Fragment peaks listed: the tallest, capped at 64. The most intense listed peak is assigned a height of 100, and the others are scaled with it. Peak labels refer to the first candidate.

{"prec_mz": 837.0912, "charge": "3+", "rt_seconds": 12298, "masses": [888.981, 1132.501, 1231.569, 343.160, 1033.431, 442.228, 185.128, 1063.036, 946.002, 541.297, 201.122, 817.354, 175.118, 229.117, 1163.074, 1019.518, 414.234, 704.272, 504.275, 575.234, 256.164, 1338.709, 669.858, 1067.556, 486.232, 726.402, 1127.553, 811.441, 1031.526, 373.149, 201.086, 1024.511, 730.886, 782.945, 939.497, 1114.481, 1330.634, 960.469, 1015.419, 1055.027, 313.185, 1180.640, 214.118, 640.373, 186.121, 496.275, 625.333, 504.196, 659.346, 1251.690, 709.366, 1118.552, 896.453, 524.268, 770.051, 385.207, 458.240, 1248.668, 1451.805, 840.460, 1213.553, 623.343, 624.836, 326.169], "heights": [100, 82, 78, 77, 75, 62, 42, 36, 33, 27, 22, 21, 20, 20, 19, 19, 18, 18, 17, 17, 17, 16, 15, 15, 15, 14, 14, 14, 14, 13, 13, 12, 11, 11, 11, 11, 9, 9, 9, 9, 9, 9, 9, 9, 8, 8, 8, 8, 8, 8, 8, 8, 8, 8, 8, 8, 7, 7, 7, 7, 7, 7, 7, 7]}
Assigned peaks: y1 at 175.118; y4 at 504.275; y6 at 811.441; y7 at 939.497; y8 at 1067.556; y9 at 1180.640; y11 at 1338.709; y11^2+ at 669.858; y12 at 1451.805; y12^2+ at 726.402; y13^2+ at 782.945; y14^2+ at 840.460; y15^2+ at 888.981; y16^2+ at 946.002; y17^2+ at 1019.518; y18^2+ at 1063.036; y19^2+ at 1127.553; y20^2+ at 1163.074; b2 at 185.128; b3 at 256.164; b4 at 385.207; y19-H2O^2+ at 1118.552; AIQ internal at 313.185; PDL internal at 326.169
ID: ALAESM[+15.9949]NPDLLSAIQQH[+57.0215]ISIER
Estimated confidence: 75%
Measured neutral mass: 2508.252 Da

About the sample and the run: Recorded for this sample: organism: Synechococcus; treatment: cyanophage infection. Proteolysis: trypsin. Instrument: Q Exactive; fragmentation: HCD.